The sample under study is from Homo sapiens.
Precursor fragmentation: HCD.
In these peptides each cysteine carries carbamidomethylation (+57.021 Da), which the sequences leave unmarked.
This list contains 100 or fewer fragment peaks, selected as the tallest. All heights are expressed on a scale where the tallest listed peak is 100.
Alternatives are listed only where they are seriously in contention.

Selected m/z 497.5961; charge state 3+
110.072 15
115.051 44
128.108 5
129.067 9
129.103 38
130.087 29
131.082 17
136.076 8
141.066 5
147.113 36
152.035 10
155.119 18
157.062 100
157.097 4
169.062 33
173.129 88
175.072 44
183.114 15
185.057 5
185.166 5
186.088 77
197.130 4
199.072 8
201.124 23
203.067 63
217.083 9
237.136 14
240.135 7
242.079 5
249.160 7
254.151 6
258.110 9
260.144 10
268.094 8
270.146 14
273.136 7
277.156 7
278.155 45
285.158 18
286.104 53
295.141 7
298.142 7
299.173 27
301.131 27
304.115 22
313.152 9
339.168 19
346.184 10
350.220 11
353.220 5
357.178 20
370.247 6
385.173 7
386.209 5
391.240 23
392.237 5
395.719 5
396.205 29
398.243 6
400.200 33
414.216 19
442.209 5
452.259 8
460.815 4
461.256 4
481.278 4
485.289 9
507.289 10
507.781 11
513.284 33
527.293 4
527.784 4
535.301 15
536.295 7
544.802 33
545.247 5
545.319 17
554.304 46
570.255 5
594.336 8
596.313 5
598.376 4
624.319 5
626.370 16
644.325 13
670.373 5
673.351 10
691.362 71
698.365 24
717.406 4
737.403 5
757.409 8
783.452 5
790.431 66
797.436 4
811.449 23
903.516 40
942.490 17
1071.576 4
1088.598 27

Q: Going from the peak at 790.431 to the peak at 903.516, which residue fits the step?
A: A gap of 113.085 fits leucine or isoleucine (L/I), residue mass 113.084.

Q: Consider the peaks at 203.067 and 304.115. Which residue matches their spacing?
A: Observed 101.048, residue mass 101.048, matched to threonine (T).

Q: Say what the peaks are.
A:
  147.11 y1
  278.16 y2
  391.24 y3
  554.30 y4
  691.36 y5
  346.18 y5 2+
  790.43 y6
  395.72 y6 2+
  903.52 y7
  452.26 y7 2+
  1088.60 y9
  544.80 y9 2+
  594.34 y10 2+
  203.07 b2
  304.12 b3
  129.10 y1-H2O
  130.09 y1-NH3
  260.14 y2-H2O
  536.30 y4-H2O
  507.78 y8-NH3 2+
  1071.58 y9-NH3
  185.06 b2-H2O
  286.10 b3-H2O
  385.17 b4-H2O
  570.26 b6-H2O
  175.07 a2
  285.16 int VGQ
  299.17 int GQI
  350.22 int IVH
  398.24 int VGQI
  400.20 int VHY
  414.22 int HYI
  513.28 int IVHY
  110.07 H immonium
  136.08 Y immonium

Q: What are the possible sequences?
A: SDTVGQIVHYIMK - almost certain

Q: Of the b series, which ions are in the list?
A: b2 and b3.

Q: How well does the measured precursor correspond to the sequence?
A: The m/z should be 497.5939 in theory, so the error is +4.4 ppm.

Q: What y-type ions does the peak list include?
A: y1, y2, y3, y4, y5, y6, y7, y9 and y10.